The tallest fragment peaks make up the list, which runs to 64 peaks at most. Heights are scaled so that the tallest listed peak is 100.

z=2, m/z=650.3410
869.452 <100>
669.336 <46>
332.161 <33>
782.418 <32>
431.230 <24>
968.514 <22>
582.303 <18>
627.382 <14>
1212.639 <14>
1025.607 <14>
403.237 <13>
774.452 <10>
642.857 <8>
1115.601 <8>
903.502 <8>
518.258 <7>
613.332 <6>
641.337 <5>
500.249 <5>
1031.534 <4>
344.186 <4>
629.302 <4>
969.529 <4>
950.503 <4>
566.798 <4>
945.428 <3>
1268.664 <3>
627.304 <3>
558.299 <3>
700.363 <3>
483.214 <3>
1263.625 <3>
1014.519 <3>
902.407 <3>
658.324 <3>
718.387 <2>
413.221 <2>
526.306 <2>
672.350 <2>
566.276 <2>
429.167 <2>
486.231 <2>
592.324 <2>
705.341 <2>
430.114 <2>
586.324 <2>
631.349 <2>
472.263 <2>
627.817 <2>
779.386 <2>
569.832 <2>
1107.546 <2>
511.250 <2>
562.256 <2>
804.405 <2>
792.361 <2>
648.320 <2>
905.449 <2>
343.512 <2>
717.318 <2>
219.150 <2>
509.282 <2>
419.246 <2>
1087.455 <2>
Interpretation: SPFVSLSPFYR, 0.99
Molecular formula: C63H90N14O16 | Calculated mass: 1298.6659 Da | Matched intensity: 71% | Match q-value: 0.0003 | Order not shown by the fragments: P8-R11
Fragment assignments:
332.161: b3
403.237: a4
413.221: b4-H2O
431.230: b4
500.249: b5-H2O
518.258: b5
558.299: y9^2
582.303: y4
613.332: b6-H2O
631.349: b6
641.337: p-H2O^2
669.336: y5
700.363: b7-H2O
718.387: b7
782.418: y6
869.452: y7
950.503: y8-H2O
968.514: y8
1107.546: b10-H2O
1115.601: y9
1212.639: y10

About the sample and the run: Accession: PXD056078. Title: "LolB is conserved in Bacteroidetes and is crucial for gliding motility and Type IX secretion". Organism: Flavobacterium johnsoniae. Membranes pelleted by ultracentrifugation, inner membrane solubilized with N-lauroylsarcosine; FASP trypsin digestion; nanoElute2 60 min gradient, C18 25 cm column; timsTOF Pro PASEF; PEAKS label-free quantification. Digested with trypsin. The instrument used was timsTOF Pro.